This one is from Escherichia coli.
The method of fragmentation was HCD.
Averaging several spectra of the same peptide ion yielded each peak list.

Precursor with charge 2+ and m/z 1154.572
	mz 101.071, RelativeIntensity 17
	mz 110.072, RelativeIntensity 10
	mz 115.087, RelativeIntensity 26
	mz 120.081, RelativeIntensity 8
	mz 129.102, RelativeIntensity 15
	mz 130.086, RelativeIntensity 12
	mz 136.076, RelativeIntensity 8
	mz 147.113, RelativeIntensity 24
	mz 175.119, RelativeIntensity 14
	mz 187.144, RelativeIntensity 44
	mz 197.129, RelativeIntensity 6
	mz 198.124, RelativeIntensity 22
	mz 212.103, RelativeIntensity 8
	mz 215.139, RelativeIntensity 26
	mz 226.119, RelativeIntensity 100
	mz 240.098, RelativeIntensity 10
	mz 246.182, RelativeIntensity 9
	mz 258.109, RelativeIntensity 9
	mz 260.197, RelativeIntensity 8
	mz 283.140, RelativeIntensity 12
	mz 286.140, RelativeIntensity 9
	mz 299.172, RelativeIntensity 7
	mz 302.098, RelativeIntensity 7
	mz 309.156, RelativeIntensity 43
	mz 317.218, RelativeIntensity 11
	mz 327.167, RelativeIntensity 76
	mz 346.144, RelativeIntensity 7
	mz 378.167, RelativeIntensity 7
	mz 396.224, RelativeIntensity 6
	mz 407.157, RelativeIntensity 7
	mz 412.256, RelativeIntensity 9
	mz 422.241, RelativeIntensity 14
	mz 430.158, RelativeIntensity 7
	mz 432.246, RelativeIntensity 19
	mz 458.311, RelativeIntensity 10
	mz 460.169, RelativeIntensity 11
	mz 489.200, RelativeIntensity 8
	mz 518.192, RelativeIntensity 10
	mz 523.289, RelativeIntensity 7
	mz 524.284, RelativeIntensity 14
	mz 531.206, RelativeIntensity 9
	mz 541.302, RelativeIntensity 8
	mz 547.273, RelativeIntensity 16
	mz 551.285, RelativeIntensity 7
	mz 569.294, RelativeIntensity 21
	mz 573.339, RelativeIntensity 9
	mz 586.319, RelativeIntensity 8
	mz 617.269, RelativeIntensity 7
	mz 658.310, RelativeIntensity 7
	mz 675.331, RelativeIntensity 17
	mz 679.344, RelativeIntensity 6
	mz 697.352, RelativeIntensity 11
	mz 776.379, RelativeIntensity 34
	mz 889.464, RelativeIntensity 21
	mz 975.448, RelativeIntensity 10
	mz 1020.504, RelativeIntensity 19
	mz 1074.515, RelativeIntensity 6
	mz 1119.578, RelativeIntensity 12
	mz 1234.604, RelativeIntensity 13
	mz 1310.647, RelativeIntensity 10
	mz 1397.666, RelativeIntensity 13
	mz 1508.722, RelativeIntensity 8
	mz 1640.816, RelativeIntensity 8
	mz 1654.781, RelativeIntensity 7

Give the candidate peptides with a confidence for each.
TLPQTLEQYDVMLTQDDAVK (confidence 0.99)

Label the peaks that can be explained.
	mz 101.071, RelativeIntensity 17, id imm. Q
	mz 110.072, RelativeIntensity 10, id ?
	mz 115.087, RelativeIntensity 26, id ?
	mz 120.081, RelativeIntensity 8, id ?
	mz 129.102, RelativeIntensity 15, id y1-18
	mz 130.086, RelativeIntensity 12, id y1-17
	mz 136.076, RelativeIntensity 8, id imm. Y
	mz 147.113, RelativeIntensity 24, id y1
	mz 175.119, RelativeIntensity 14, id ?
	mz 187.144, RelativeIntensity 44, id a2
	mz 197.129, RelativeIntensity 6, id b2-18
	mz 198.124, RelativeIntensity 22, id ?
	mz 212.103, RelativeIntensity 8, id ?
	mz 215.139, RelativeIntensity 26, id b2
	mz 226.119, RelativeIntensity 100, id ?
	mz 240.098, RelativeIntensity 10, id ?
	mz 246.182, RelativeIntensity 9, id y2
	mz 258.109, RelativeIntensity 9, id ?
	mz 260.197, RelativeIntensity 8, id ?
	mz 283.140, RelativeIntensity 12, id ?
	mz 286.140, RelativeIntensity 9, id int DAV
	mz 299.172, RelativeIntensity 7, id ?
	mz 302.098, RelativeIntensity 7, id int DDA
	mz 309.156, RelativeIntensity 43, id int PQT-18
	mz 317.218, RelativeIntensity 11, id y3
	mz 327.167, RelativeIntensity 76, id int PQT
	mz 346.144, RelativeIntensity 7, id int DVM
	mz 378.167, RelativeIntensity 7, id int YDV
	mz 396.224, RelativeIntensity 6, id ?
	mz 407.157, RelativeIntensity 7, id int QYD
	mz 412.256, RelativeIntensity 9, id ?
	mz 422.241, RelativeIntensity 14, id b4-18
	mz 430.158, RelativeIntensity 7, id int QDDA
	mz 432.246, RelativeIntensity 19, id y4
	mz 458.311, RelativeIntensity 10, id ?
	mz 460.169, RelativeIntensity 11, id int TQDD
	mz 489.200, RelativeIntensity 8, id ?
	mz 518.192, RelativeIntensity 10, id ?
	mz 523.289, RelativeIntensity 7, id b5-18
	mz 524.284, RelativeIntensity 14, id ?
	mz 531.206, RelativeIntensity 9, id ?
	mz 541.302, RelativeIntensity 8, id b5
	mz 547.273, RelativeIntensity 16, id y5
	mz 551.285, RelativeIntensity 7, id y10-18^2
	mz 569.294, RelativeIntensity 21, id int PQTLE
	mz 573.339, RelativeIntensity 9, id ?
	mz 586.319, RelativeIntensity 8, id ?
	mz 617.269, RelativeIntensity 7, id ?
	mz 658.310, RelativeIntensity 7, id y6-17
	mz 675.331, RelativeIntensity 17, id y6
	mz 679.344, RelativeIntensity 6, id ?
	mz 697.352, RelativeIntensity 11, id int PQTLEQ
	mz 776.379, RelativeIntensity 34, id y7
	mz 889.464, RelativeIntensity 21, id y8
	mz 975.448, RelativeIntensity 10, id ?
	mz 1020.504, RelativeIntensity 19, id y9
	mz 1074.515, RelativeIntensity 6, id ?
	mz 1119.578, RelativeIntensity 12, id y10
	mz 1234.604, RelativeIntensity 13, id y11
	mz 1310.647, RelativeIntensity 10, id ?
	mz 1397.666, RelativeIntensity 13, id y12
	mz 1508.722, RelativeIntensity 8, id ?
	mz 1640.816, RelativeIntensity 8, id ?
	mz 1654.781, RelativeIntensity 7, id ?

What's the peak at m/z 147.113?
The ion observed at m/z 147.113 is y1. It represents the last residue (K), charge 1+.